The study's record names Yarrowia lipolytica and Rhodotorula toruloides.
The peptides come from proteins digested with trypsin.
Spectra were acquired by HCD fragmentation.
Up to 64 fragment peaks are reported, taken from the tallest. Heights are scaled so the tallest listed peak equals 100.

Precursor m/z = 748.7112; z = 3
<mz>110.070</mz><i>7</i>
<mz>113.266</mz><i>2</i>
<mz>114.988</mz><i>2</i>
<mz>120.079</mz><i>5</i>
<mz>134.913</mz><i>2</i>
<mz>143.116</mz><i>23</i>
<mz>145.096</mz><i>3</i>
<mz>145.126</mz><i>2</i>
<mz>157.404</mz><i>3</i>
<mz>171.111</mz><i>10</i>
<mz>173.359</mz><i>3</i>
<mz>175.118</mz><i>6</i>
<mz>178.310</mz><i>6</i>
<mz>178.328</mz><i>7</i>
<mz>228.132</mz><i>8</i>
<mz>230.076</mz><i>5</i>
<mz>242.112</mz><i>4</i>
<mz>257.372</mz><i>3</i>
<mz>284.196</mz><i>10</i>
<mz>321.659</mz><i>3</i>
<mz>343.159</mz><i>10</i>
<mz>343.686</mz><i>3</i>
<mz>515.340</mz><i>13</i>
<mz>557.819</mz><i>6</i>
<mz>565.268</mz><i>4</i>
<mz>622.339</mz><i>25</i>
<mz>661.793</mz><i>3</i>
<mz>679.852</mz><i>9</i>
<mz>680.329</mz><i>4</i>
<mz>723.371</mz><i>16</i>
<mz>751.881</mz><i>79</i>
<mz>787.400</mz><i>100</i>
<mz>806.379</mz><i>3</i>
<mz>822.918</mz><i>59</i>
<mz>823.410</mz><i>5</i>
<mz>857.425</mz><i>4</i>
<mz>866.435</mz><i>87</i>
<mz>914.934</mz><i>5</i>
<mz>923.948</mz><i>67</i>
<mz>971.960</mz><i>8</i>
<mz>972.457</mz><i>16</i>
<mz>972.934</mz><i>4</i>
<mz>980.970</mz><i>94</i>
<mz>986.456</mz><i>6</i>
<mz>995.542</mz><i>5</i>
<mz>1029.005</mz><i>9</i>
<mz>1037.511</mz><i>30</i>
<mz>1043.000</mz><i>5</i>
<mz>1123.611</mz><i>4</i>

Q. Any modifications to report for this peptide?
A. No, nothing to report.

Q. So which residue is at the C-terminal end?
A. Arginine, written R.

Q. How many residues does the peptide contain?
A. Peptide length = 23 residues.

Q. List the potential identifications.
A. GILNDSAAGSDEGASVVADALRR
Estimated confidence: near certain, 99%

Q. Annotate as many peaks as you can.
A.
175.118  y1
515.340  y4
557.819  y11²⁺
622.339  y12²⁺
679.852  y13²⁺
723.371  y14²⁺
751.881  y15²⁺
787.400  y16²⁺
822.918  y17²⁺
866.435  y18²⁺
923.948  y19²⁺
980.970  y20²⁺
1037.511  y21²⁺
171.111  b2
284.196  b3
857.425  y18-H2O²⁺
914.934  y19-H2O²⁺
971.960  y20-H2O²⁺
972.457  y20-NH3²⁺
1029.005  y21-NH3²⁺
143.116  a2
228.132  LN internal
230.076  ND internal
343.159  LND internal

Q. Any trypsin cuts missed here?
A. 1: after R22.

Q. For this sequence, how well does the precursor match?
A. The calculated m/z is 748.7120, so the error is -1.1 ppm.

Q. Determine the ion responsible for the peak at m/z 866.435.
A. You are looking at y18²⁺ at m/z 866.435, which corresponds to the last 18 residues (SAAGSDEGASVVADALRR), charge 2+.

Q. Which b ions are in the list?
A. b2 and b3.